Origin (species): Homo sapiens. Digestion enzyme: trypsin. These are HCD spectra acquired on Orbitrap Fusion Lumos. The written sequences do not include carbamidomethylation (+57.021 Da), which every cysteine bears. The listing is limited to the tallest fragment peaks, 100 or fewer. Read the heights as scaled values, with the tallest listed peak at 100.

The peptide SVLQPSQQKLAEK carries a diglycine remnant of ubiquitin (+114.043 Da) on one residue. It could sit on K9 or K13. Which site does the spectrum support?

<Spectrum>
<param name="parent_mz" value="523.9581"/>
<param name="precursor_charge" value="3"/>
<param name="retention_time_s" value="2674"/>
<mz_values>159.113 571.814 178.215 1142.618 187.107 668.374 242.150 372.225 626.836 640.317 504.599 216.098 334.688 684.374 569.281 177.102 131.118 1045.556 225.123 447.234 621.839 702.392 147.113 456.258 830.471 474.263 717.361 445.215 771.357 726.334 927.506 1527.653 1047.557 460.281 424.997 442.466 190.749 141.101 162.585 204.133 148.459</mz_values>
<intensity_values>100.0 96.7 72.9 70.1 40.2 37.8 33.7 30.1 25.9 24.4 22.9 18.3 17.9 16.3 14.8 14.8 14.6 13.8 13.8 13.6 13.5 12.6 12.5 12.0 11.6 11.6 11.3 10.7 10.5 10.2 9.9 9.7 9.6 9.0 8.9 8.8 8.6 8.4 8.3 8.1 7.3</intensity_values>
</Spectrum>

Site = K9; peptide = SVLQPSQQK[+114.0429]LAEK. y1 at 147.113 and y4 at 460.281 can be matched with the modification on K9, but not with it on K13.

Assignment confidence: probable
What each peak is:
- 147.113: y1
- 159.113: a2
- 187.107: b2
- 216.098: int SQ
- 242.150: int LQ
- 460.281: y4
- 571.814: y9++
- 626.836: y10-H2O++
- 830.471: y6
- 1045.556: y8
- 1142.618: y9